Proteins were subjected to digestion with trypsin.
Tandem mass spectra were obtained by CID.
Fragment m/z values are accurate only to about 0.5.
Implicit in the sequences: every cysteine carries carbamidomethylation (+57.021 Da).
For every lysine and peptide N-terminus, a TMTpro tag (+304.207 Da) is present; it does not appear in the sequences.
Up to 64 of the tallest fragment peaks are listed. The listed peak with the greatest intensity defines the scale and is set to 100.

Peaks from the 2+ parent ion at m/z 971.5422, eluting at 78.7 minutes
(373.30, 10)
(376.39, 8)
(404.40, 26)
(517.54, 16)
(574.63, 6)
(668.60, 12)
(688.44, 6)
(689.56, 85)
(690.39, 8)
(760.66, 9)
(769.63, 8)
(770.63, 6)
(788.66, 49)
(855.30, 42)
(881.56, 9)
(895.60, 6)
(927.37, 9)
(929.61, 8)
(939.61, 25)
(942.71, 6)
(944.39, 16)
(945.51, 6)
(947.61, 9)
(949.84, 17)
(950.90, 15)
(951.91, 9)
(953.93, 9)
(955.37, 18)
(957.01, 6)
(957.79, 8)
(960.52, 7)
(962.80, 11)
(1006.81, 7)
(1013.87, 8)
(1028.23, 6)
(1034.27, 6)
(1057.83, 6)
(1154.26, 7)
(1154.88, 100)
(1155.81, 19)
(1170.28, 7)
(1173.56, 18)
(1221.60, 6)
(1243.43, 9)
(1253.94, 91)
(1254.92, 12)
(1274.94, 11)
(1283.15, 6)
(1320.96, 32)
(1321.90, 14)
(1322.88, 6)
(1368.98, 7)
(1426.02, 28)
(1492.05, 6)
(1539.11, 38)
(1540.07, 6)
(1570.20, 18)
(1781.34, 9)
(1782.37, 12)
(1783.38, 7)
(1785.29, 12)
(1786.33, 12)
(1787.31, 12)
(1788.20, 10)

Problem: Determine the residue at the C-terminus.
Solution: R (arginine).

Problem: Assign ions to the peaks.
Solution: y3 +PTR 373.30; y6 +PVV 668.60; y7 +T 769.63; y8 +C 929.61; y10 +GA 1057.83; y11 +P 1154.88; y12 +V 1253.94; y13 +D 1368.98; y14 +G 1426.02; y15 +L 1539.11; b1 +V 404.40; b2 +L 517.54; b3 +G 574.63; b4 +D 689.56; b5 +V 788.66; b7 +PG 942.71; b8 +A 1013.87; b9 +C 1173.56; b10 +T 1274.94; b13 +PVV 1570.20; a1 376.39; a5 760.66; precursor-H2O 2+ 962.80; b4 13C 690.39; y12 13C 1254.92; y15 13C 1540.07

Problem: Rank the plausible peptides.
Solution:
  VLGDVPGACTPVVPTR (confidence 99%)

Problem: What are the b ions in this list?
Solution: b1, b2, b3, b4, b5, b7, b8, b9, b10 and b13.

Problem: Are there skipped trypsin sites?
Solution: No missed sites.

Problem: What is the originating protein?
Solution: Zinc finger HIT domain-containing protein 2 (ZNHIT2, Q9UHR6), residues 180 to 195.